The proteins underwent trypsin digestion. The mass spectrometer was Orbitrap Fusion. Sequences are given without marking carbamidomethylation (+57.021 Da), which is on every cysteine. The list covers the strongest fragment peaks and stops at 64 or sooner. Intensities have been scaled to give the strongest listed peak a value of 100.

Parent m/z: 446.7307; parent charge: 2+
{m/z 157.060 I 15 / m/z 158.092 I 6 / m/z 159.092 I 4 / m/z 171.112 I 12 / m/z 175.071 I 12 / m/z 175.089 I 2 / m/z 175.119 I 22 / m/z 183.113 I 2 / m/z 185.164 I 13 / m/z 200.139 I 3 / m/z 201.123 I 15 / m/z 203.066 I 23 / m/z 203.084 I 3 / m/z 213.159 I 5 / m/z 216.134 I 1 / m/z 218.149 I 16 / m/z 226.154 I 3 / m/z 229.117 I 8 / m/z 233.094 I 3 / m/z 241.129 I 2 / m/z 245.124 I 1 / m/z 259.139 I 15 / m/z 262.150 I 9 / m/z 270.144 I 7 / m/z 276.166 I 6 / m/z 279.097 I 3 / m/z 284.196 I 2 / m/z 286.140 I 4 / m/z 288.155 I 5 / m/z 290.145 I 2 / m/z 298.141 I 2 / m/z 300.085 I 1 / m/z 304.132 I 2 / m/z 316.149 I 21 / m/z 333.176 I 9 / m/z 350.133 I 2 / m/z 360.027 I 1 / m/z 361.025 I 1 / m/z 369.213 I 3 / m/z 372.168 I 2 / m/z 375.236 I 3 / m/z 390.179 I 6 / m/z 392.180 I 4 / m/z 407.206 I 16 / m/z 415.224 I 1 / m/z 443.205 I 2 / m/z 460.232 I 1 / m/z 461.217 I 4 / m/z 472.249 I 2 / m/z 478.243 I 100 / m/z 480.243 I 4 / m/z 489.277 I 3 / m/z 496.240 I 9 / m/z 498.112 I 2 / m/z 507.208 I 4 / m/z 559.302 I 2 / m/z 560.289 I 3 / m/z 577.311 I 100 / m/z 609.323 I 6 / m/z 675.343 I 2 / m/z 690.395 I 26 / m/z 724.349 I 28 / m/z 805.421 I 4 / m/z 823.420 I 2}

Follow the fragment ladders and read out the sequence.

The 2+ precursor ion, m/z 446.7307, has neutral mass 891.447 Da.

y series, reading in from the C-terminus, initial value water plus a proton (19.018):
y1 175.119: +156.101 = R
y2 276.166: +101.047 = T
y3 407.206: +131.040 = M
y4 478.243: +71.037 = A
y5 577.311: +99.068 = V
y6 690.395: +113.084 = L/I
y7 805.421: +115.026 = D
From: last y ion; to: whole peptide (MH+); difference: 87.03 = S

Start at 1.007 (a proton) and follow the b series from the N-terminus:
b2 203.066: +202.059 = possibly A + M, or D + S
b3 316.149: +113.083 = L/I

Result: SDIVAMTR, 891.448 Da (calculated). Note that the steps do not separate L from I.

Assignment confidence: secure
Peak annotations: y1 175.119, y2 276.166, y3 407.206, y4 478.243, y5 577.311, y6 690.395, y7 805.421, b2 203.066, b3 316.149, y1-NH3 158.092, y2-NH3 259.139, y3-NH3 390.179, y4-H2O 460.232, y4-NH3 461.217, y5-H2O 559.302, y5-NH3 560.289, b3-H2O 298.141, a2 175.071, a3 288.155, int(VA) 171.112, int(AM-CO) 175.089, int(IV-CO) 185.164, int(DI-CO) 201.123, int(AM) 203.084, int(IV) 213.159, int(DI) 229.117, int(MT) 233.094, int(IVA) 284.196, int(AMT) 304.132